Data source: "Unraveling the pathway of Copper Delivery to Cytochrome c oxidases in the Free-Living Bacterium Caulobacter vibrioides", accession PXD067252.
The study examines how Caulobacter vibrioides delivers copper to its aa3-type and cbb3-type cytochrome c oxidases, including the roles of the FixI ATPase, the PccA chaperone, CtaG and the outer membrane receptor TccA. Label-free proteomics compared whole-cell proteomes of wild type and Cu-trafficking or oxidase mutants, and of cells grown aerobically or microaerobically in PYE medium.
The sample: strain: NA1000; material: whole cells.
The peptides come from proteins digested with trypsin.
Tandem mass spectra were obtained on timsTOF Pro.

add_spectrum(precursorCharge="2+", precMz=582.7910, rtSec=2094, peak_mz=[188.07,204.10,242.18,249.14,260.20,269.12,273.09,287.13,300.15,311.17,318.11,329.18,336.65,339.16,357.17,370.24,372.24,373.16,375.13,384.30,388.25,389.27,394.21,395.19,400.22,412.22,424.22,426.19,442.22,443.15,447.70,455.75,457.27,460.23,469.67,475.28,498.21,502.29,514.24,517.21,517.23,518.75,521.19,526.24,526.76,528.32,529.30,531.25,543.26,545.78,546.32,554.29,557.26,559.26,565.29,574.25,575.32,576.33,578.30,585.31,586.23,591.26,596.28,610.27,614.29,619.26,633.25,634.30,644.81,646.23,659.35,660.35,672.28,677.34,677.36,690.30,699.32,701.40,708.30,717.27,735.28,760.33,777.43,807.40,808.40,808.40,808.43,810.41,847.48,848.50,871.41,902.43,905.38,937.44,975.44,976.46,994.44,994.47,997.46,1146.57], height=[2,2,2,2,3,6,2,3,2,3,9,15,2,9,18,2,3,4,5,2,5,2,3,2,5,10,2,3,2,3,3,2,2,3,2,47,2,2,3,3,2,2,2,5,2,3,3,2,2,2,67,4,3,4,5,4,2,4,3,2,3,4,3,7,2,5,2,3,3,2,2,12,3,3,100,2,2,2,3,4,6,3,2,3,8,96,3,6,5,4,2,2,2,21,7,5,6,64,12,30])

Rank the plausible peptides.
* GLGEMMASQLK	very strong

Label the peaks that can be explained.
242.18 (y2-H2O) | 260.20 (y2) | 287.13 (internal ASQ) | 318.11 (internal GEM) | 339.16 (b4-H2O) | 357.17 (b4) | 388.25 (y3) | 400.22 (internal ASQL) | 457.27 (y4-H2O) | 460.23 (y8-H2O++) | 475.28 (y4) | 528.32 (y5-H2O) | 529.30 (y5-NH3) | 546.32 (y5) | 591.26 (a6) | 619.26 (b6) | 659.35 (y6-H2O) | 660.35 (y6-NH3) | 672.28 (b7-H2O) | 677.36 (y6) | 690.30 (b7) | 808.40 (y7) | 905.38 (b9) | 937.44 (y8) | 976.46 (y9-H2O) | 994.47 (y9)